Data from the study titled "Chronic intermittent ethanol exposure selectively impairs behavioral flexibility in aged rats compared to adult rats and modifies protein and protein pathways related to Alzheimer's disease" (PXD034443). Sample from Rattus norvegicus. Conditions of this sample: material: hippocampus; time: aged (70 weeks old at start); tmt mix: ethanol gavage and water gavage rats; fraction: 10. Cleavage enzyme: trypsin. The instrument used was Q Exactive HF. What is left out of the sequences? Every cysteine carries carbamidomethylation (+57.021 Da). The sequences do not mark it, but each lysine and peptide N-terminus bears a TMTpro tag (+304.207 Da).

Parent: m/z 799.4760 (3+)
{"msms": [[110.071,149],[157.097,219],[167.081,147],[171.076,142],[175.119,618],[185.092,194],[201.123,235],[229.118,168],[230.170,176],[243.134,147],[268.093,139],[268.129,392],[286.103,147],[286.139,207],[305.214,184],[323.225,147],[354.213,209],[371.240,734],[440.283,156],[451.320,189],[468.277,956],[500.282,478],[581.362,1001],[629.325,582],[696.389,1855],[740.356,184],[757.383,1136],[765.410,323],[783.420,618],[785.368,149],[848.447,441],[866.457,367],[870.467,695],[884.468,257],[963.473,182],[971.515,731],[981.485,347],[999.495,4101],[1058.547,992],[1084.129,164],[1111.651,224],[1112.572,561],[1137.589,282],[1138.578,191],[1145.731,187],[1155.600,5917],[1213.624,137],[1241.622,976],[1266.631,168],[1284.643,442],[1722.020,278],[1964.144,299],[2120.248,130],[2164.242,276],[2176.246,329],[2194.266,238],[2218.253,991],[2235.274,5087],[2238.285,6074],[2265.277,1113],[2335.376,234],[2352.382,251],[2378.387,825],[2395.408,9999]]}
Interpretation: no confident match